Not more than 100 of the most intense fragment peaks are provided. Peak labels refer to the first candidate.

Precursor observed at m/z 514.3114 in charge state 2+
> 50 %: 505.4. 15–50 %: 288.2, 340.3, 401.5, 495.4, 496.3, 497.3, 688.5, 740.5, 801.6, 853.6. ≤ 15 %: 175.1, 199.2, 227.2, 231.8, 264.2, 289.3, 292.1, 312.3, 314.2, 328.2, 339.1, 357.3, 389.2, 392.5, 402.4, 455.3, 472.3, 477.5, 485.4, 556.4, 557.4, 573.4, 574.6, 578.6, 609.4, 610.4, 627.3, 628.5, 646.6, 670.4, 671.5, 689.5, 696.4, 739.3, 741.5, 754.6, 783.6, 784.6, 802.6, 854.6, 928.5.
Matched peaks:
* 175.1 = y1 +R
* 288.2 = y2 +I
* 472.3 = y4 +AL
* 573.4 = y5 +T
* 688.5 = y6 +D
* 801.6 = y7 +L
* 227.2 = b2 +(+27.99)-VV
* 340.3 = b3 +L
* 455.3 = b4 +D
* 627.3 = b6 +TA
* 740.5 = b7 +L
* 853.6 = b8 +I
* 670.4 = y6-H2O
* 783.6 = y7-H2O
* 609.4 = b6-H2O
* 199.2 = a2
* 312.3 = a3
* 401.5 = y3 or y7++
* 505.4 = precursor-H2O++
* 574.6 = y5 13C
* 628.5 = b6 13C
* 689.5 = y6 13C
* 741.5 = b7 13C
* 802.6 = y7 13C
* 854.6 = b8 13C
Best candidate: (+27.99)-VVLDTALIR [probable, 85%]
Formula: C46H82N12O14
Monoisotopic mass: 1026.6073 Da
Error: +0.9 ppm
Matched intensity: 73%
Cleavages seen: 7 of 8
Measured neutral mass: 1026.608 Da
Residues whose order the peaks leave open: V1-V2

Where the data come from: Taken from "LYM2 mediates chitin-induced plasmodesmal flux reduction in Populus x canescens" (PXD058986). Derived from Populus tremula x Populus alba. Sample conditions: strain: INRA 717-1B4; material: leaf; extract: chitin bead affinity pull-down, SDS-PAGE gel slice in-gel tryptic digest. Proteins were digested with trypsin. MS/MS acquired on LTQ Orbitrap Velos. Fragment masses are of low resolution, good to about 0.5 m/z.